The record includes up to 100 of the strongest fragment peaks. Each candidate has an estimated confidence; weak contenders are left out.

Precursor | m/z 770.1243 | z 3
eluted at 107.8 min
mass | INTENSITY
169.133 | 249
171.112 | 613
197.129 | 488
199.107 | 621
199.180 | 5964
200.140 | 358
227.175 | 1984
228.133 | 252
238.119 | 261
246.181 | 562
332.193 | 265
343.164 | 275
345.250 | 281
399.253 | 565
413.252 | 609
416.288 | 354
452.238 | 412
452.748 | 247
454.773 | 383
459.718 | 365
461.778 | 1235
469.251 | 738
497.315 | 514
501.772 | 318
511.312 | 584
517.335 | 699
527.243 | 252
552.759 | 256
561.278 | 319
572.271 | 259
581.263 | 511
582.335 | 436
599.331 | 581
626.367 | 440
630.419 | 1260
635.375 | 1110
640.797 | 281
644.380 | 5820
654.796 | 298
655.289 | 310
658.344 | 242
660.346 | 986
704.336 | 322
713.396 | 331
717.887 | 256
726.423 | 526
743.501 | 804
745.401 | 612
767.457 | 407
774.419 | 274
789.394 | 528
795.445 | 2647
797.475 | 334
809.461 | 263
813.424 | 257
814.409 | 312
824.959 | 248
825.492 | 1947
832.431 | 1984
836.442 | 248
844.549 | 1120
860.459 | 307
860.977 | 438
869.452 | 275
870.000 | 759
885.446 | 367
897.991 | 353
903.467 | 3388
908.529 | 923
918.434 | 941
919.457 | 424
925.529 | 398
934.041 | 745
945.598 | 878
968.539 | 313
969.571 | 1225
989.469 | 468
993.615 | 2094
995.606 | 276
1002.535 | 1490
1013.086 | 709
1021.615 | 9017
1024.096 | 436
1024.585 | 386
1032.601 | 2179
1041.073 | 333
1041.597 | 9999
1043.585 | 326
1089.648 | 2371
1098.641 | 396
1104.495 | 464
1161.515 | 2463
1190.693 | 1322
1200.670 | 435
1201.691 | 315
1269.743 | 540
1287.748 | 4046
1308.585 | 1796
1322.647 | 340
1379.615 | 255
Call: LIGSAQRVPVPTGSTTILTAVVK
Chance of being right: 0.99
Competing matches: none
Formula: C103H182N28O31; Theoretical neutral mass: 2307.3526 Da; Bonds covered: 17 of 22; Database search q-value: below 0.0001; Precursor neutral mass: 2307.351 Da
Peaks accounted for: int(VP-CO) at 169.133, int(IG) at 171.112, int(VP) at 197.129, int(PT) at 199.107, a2 at 199.180, b2 at 227.175, y2 at 246.181, int(PTGS) at 343.164, y3 at 345.250, b8++ at 413.252, y4 at 416.288, b9++ at 461.778, b10++ at 511.312, y5 at 517.335, y6 at 630.419, y13-H2O++ at 635.375, y13++ at 644.380, b7 at 726.423, y7 at 743.501, b8 at 825.492, y8 at 844.549, y9 at 945.598, y19++ at 969.571, a10 at 993.615, y20++ at 1013.086, b10 at 1021.615, y21-H2O++ at 1032.601, y21++ at 1041.597, y11 at 1089.648, y12 at 1190.693, b12-H2O at 1201.691, y13-H2O at 1269.743, y13 at 1287.748

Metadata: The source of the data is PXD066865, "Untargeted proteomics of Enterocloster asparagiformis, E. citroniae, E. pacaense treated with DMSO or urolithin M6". Conditions of this sample: material: cell lysate; treatment: vehicle (DMSO); time: 4 h. The digest was prepared with trypsin. The instrument used was Orbitrap Fusion.